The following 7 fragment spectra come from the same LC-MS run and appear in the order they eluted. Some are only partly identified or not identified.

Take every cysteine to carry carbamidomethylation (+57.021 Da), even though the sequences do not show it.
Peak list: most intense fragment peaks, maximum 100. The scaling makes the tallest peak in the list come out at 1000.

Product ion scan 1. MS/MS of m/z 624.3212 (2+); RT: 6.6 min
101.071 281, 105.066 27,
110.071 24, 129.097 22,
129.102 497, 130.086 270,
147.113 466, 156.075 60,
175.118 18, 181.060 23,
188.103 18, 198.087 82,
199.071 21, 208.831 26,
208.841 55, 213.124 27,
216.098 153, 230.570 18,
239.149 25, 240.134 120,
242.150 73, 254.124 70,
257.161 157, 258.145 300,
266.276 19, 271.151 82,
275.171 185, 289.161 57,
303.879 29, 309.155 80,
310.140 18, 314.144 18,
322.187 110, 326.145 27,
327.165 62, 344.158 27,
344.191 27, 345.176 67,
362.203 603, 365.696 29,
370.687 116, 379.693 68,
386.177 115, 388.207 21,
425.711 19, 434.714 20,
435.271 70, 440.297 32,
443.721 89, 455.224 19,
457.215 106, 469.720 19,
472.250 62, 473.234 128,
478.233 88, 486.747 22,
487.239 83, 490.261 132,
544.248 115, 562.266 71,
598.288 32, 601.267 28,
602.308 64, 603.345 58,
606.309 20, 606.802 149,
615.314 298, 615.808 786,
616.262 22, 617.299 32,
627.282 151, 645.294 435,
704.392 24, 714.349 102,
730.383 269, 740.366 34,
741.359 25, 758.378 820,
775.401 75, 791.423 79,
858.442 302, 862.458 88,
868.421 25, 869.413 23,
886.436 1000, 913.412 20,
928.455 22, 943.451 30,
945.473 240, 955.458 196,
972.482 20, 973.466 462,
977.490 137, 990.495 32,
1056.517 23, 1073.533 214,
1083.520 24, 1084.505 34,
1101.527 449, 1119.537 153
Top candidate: NRDASTLQSQK
Posterior probability: 0.99
Calculated mass: 1246.6266 Da
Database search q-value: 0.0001
Ions assigned:
ion	m/z
imm. Q	101.071
y1-H2O	129.102
y1-NH3	130.086
y1	147.113
internal-QS-CO	188.103
internal-QS-H2O	198.087
internal-QS	216.098
internal-LQ	242.150
b2-NH3	254.124
y2-H2O	257.161
y2-NH3	258.145
b2	271.151
y2	275.171
b6-H2O++	314.144
internal-QSQ-H2O	326.145
internal-QSQ	344.158
y3-H2O	344.191
y3-NH3	345.176
y3	362.203
b7-H2O++	370.687
b7++	379.693
b3	386.177
b8-H2O++	434.714
b8++	443.721
b4	457.215
y4-H2O	472.250
y4-NH3	473.234
b9-H2O++	478.233
b9++	487.239
y4	490.261
b5	544.248
y5	603.345
precursor-H2O++	615.314
precursor-NH3++	615.808
a6	617.299
b6-H2O	627.282
b6	645.294
y6	704.392
a7	730.383
b7-H2O	740.366
b7	758.378
y7	791.423
a8	858.442
y8	862.458
b8-H2O	868.421
b8-NH3	869.413
b8	886.436
a9	945.473
b9-H2O	955.458
b9	973.466
y9	977.490
a10	1073.533
b10-H2O	1083.520
b10-NH3	1084.505
b10	1101.527

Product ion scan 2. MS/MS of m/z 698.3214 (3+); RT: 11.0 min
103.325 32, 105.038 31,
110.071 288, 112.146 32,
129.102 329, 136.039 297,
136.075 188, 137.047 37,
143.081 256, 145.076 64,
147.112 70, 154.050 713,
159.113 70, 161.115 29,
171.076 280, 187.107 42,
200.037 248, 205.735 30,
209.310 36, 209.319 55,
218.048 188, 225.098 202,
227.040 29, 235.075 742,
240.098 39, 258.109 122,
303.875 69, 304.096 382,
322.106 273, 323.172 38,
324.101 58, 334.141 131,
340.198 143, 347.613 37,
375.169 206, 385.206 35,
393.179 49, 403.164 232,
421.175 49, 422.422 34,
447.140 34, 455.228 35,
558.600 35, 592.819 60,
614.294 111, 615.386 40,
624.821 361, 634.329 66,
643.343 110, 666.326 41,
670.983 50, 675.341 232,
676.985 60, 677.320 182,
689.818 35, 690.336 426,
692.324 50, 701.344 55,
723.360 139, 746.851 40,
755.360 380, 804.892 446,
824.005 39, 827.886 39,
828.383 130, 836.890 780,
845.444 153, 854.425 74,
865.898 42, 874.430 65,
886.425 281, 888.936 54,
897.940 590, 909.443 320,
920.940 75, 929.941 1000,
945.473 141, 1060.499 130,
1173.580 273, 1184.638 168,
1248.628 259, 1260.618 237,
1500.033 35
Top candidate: SM(+15.99)SVYCTPNKPSRTSM(+15.99)SK
Posterior probability: 0.90
Calculated mass: 2091.9387 Da
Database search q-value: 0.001
Ions assigned:
ion	m/z
y1-H2O	129.102
imm. Y	136.075
y1	147.112
internal-SV-CO	159.113
b2-CH4SO	171.076
internal-SV	187.107
b2	235.075
b3-CH4SO	258.109
b3-H2O	304.096
b3	322.106
internal-YC	324.101
internal-M(+15.99)SV	334.141
internal-PNK	340.198
a4	393.179
b4-H2O	403.164
b4	421.175
y8++	455.228
y11-CH4SO++	592.819
y11++	624.821
y12-CH4SO++	643.343
y12++	675.341
precursor-CH4SO+++	676.985
y13-CH4SO++	723.360
y13-NH3++	746.851
y13++	755.360
y14-CH4SO++	804.892
y14-H2O++	827.886
y14-NH3++	828.383
y14++	836.890
y8-CH4SO	845.444
y15-CH4SO++	854.425
y15++	886.425
y16-CH4SO++	897.940
y8	909.443
y16-H2O++	920.940
y16++	929.941
y11-CH4SO	1184.638
y11	1248.628

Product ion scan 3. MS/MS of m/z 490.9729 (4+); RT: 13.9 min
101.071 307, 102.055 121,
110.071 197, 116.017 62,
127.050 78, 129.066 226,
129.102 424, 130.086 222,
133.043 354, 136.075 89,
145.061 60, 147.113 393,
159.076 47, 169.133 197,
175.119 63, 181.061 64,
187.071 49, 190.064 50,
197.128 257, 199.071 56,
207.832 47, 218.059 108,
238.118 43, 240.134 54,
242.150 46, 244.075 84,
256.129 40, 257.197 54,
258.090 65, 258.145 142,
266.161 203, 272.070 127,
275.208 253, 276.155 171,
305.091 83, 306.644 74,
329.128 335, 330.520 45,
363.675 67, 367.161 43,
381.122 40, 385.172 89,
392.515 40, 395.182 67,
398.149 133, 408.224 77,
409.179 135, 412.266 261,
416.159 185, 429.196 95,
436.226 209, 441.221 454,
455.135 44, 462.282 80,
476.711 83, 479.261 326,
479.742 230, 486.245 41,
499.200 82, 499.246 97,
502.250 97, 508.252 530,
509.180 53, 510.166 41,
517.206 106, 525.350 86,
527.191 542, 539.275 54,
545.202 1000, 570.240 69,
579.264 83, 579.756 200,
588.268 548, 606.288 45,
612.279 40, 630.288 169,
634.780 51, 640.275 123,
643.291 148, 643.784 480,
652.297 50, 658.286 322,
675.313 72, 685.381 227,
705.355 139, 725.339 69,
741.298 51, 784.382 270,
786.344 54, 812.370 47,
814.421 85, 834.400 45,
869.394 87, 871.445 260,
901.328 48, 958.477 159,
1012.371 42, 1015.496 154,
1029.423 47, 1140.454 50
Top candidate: CPASEIQCGSGECIHKK
Posterior probability: 0.98
Calculated mass: 1959.8601 Da
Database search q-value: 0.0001
Ions assigned:
ion	m/z
imm. Q	101.071
imm. E	102.055
imm. H	110.071
internal-GS-H2O	127.050
y1-H2O	129.102
y1-NH3	130.086
a1	133.043
internal-GS	145.061
y1	147.113
internal-AS	159.076
internal-GE	187.071
internal-CG-CO	190.064
internal-CG	218.059
internal-PAS-H2O	238.118
internal-IQ	242.150
internal-PAS	256.129
y2-H2O	257.197
b2	258.090
internal-HK	266.161
y2	275.208
internal-CGS	305.091
b3	329.128
internal-PASE	385.172
y10+++	392.515
b4-H2O	398.149
y3	412.266
b4	416.159
y7++	436.226
y8++	479.742
y9-H2O++	499.246
y9++	508.252
a5	517.206
y4	525.350
b5-H2O	527.191
internal-CIHK	539.275
b5	545.202
y10-H2O++	579.264
y10-NH3++	579.756
y10++	588.268
a6	630.288
b6-H2O	640.275
y11-H2O++	643.291
y11-NH3++	643.784
y11++	652.297
b6	658.286
y5	685.381
b7	786.344
y6	814.421
y7	871.445
y8	958.477
y9	1015.496

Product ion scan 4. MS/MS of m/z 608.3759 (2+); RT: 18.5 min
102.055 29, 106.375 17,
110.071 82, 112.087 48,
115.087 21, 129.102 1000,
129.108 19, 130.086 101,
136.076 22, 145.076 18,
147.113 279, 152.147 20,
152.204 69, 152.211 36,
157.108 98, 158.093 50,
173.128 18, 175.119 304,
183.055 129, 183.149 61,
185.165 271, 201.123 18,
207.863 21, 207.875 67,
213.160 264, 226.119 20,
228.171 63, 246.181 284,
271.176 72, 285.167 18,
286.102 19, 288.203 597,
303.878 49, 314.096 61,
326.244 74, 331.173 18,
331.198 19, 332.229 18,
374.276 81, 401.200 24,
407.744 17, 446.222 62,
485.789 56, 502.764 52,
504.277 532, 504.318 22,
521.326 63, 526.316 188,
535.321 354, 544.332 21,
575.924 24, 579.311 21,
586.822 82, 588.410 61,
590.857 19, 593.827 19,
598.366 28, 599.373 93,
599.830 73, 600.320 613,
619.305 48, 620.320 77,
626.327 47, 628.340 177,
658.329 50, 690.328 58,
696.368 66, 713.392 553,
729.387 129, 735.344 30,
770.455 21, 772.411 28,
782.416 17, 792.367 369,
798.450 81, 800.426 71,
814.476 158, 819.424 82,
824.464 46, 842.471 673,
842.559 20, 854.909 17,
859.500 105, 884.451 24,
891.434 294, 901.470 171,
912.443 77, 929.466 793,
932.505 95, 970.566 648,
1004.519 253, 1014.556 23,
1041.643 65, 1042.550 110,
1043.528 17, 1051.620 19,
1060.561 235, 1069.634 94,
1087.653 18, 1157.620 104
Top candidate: LSVRGDTIKVK
Posterior probability: 0.99
Calculated mass: 1214.7347 Da
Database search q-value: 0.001
Ions assigned:
ion	m/z
imm. R-NH3	112.087
y1-H2O	129.102
y1-NH3	130.086
y1	147.113
a2	173.128
b2	201.123
y2-H2O	228.171
y2	246.181
y3	374.276
b9++	485.789
b10-H2O++	526.316
b10++	535.321
y5	588.410
precursor-H2O++	599.373
b6	628.340
b7	729.387
a8	814.476
b8-H2O	824.464
b8	842.471
b9	970.566
a10	1041.643
b10-H2O	1051.620
b10	1069.634
Looks chimeric with: RQITVDSEIR [z=2] - y1 175.119, b2 285.167, y2 288.203, y4 504.277, b5 598.366, y5 619.305, b6 713.392, b7 800.426, y7 819.424, b8 929.466, y8 932.505, b9 1042.550, y9 1060.561

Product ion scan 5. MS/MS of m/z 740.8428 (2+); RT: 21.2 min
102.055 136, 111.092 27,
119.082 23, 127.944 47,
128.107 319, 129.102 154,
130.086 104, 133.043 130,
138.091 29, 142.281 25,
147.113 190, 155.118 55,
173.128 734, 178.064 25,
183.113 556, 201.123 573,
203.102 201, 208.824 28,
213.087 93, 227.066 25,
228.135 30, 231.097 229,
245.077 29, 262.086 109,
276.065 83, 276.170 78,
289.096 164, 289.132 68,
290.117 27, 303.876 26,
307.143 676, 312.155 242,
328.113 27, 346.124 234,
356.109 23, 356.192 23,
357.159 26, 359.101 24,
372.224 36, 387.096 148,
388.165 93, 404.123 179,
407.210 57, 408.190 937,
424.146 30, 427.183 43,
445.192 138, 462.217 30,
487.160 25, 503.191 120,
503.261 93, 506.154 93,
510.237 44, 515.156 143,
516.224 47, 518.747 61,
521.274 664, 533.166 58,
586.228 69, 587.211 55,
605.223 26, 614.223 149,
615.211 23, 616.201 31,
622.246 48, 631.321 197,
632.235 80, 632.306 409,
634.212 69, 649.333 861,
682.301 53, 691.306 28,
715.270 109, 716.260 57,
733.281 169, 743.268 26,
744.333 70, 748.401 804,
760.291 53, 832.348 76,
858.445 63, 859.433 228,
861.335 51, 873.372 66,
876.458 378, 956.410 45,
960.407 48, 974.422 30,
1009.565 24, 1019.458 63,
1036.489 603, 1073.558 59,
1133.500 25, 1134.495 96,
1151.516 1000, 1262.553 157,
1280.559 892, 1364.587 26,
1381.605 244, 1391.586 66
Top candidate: VTEDCQVQLTCK
Posterior probability: 0.99
Calculated mass: 1479.6698 Da
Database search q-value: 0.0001
Ions assigned:
ion	m/z
imm. E	102.055
y1-H2O	129.102
y1-NH3	130.086
imm. C(cam)	133.043
y1	147.113
a2	173.128
b2-H2O	183.113
b2	201.123
internal-TE-CO	203.102
internal-TE-H2O	213.087
internal-ED-H2O	227.066
internal-QV	228.135
internal-TE	231.097
internal-ED	245.077
internal-TC	262.086
internal-DC	276.065
internal-CQ	289.096
y2-H2O	289.132
y2-NH3	290.117
y2	307.143
b3-H2O	312.155
internal-TED-H2O	328.113
internal-TED	346.124
internal-QVQ	356.192
internal-CQV	388.165
internal-DCQ	404.123
y3	408.190
b4-H2O	427.183
b4	445.192
internal-DCQV	503.191
y4-H2O	503.261
internal-TEDC	506.154
y8-NH3++	510.237
internal-CQVQ	516.224
y8++	518.747
y4	521.274
internal-EDCQ	533.166
b5-H2O	587.211
b5	605.223
y5-H2O	631.321
y5-NH3	632.306
y5	649.333
y11-H2O++	682.301
y11++	691.306
b6-H2O	715.270
b6-NH3	716.260
b6	733.281
y6	748.401
b7	832.348
y7-H2O	858.445
y7-NH3	859.433
y7	876.458
b8	960.407
y8-NH3	1019.458
y8	1036.489
y9-H2O	1133.500
y9-NH3	1134.495
y9	1151.516
y10-H2O	1262.553
y10	1280.559
y11-NH3	1364.587
y11	1381.605

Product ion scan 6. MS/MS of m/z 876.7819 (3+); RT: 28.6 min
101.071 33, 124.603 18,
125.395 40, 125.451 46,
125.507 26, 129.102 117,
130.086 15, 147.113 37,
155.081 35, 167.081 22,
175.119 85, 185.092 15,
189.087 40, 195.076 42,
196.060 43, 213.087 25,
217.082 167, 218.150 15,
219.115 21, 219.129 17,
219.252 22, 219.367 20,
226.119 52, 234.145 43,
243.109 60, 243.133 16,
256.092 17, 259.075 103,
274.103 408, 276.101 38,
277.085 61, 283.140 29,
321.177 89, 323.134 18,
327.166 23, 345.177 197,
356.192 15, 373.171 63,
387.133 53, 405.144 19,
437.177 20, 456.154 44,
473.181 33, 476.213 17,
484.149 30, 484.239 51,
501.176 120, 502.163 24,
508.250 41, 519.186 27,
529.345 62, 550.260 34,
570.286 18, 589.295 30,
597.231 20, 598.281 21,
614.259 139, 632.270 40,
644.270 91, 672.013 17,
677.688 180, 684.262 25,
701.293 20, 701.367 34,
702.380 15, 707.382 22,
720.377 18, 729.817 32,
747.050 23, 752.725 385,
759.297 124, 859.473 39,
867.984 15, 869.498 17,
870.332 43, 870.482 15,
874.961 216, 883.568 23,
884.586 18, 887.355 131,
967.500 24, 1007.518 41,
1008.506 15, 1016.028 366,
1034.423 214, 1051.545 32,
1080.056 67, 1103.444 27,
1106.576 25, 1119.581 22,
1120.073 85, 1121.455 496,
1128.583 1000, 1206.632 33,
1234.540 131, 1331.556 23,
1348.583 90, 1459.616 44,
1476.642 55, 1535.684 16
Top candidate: SEGVPGAPGQPTHSLTPQPTRPFNR
Posterior probability: 0.90
Calculated mass: 2627.3204 Da
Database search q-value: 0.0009
Ions assigned:
ion	m/z
imm. Q	101.071
y1	175.119
a2	189.087
b2	217.082
internal-PGA	226.119
b3-H2O	256.092
b3	274.103
internal-PGQ	283.140
internal-QPT	327.166
a4	345.177
b4	373.171
internal-PGAPGQ	508.250
a7	570.286
b7	598.281
y12++	707.382
y15++	874.961
y17++	967.500
y18-NH3++	1007.518
y18++	1016.028
y19++	1051.545
y20++	1080.056
y21-H2O++	1119.581
y21-NH3++	1120.073
y21++	1128.583
y23++	1206.632
Looks chimeric with: EM(+15.99)QNLSFQDCYSSK [z=2] - y1 147.113, y2 234.145, b2 277.085, y3 321.177, b3 405.144, y4 484.239, b4 519.186, b5 632.270, y5 644.270, y6 759.297, y7 887.355, y8 1034.423, y9 1121.455, y10 1234.540, y11 1348.583, y12 1476.642

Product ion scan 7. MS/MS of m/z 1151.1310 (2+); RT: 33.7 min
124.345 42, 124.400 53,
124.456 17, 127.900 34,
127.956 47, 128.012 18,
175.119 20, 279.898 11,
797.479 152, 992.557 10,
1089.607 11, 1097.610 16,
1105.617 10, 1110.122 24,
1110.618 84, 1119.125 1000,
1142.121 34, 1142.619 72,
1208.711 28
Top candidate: VAM(+15.99)GAFDKTRPVVAAGAVGLAQR
Posterior probability: 0.60
Runners-up: none of these (confidence 0.40)
Ions assigned:
ion	m/z
y1	175.119
y16++	797.479
y20++	992.557
precursor-CH4SO++	1119.125
precursor-H2O++	1142.121
precursor-NH3++	1142.619
y13	1208.711

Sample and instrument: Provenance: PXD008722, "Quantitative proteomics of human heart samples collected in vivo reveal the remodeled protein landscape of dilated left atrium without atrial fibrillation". Source species: Homo sapiens. Conditions of this sample: material: right atrium biopsy; clinical group: mitral valve regurgitation; fraction: 6. Peptides were generated by digestion with trypsin. Mass spectrometer Q Exactive, fragmentation HCD.